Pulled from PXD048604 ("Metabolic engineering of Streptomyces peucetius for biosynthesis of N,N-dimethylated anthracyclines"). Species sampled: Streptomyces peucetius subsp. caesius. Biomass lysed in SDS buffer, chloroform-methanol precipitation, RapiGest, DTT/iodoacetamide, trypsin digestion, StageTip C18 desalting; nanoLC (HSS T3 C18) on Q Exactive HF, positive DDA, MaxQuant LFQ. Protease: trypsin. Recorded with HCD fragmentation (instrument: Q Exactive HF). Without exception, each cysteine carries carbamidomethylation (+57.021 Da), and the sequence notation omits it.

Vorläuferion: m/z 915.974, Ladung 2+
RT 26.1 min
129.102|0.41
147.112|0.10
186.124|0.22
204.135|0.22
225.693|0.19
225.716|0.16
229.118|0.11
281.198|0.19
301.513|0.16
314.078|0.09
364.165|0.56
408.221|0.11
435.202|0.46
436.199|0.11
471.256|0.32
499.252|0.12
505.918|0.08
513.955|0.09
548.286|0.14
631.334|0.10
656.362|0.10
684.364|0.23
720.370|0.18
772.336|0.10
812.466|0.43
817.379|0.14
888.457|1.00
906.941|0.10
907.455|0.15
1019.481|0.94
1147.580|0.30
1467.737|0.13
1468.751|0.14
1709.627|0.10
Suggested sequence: GKLGDNVKPSDTALACGK - 0.70 / GKLGDNVKPSDTAIACGK - 0.30
Mass alone cannot separate the I and L versions.
Precursor neutral mass: 1829.933 Da
Interpreted peaks for the first candidate: 147.112 y1 | 204.135 y2 | 364.165 y3 | 435.202 y4 | 548.286 y5 | 720.370 y7 | 1019.481 y10 | 1147.580 y11 | 186.124 b2 | 471.256 b5 | 684.364 b7 | 812.466 b8 | 129.102 y1-H2O | 817.379 y8-H2O | 281.198 b3-H2O | 907.455 parent-NH3(2+)